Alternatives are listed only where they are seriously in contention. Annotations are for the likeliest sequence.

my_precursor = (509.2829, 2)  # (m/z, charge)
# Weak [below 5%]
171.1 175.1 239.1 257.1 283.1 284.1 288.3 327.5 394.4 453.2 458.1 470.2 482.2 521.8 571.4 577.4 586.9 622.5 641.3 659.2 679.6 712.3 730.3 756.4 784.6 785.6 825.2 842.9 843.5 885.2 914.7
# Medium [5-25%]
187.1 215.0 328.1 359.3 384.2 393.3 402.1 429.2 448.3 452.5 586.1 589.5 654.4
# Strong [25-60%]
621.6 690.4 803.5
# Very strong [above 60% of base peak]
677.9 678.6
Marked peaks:
ion	m/z
y1	175.1
y2	288.3
y3	359.3
y5	589.5
y6	690.4
y7	803.5
b2	215.0
b3	328.1
b4	429.2
b6	659.2
b7	730.3
b8	843.5
y4-18	470.2
y7-18	785.6
b6-18	641.3
b7-18	712.3
a2	187.1
Best hit: DVITTEALR (confident)
Elemental formula: C43H76N12O16 | Precursor mass error: +1.0 ppm | Explained intensity: 38% | Cleavages seen: 6 of 8 | From protein: Replicative helicase loading/DNA remodeling protein DnaB (dnaB, P07908) | Residues: 260-268 | Species: Bacillus subtilis | Observed mass: 1016.551 Da | Order taken from the database: D1-V2, T5-E6

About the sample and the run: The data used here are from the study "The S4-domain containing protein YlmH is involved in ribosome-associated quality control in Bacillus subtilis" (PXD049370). Sampled organism(s): Bacillus subtilis subsp. subtilis str. 168. Sample details: strain: 168; material: cells; medium: LB; extract: anti-FLAG affinity pull-down, in-gel tryptic digest. The digesting enzyme was trypsin. Note that the instrument was Q Exactive Plus. MS2 resolution: low (0.5 m/z tolerance).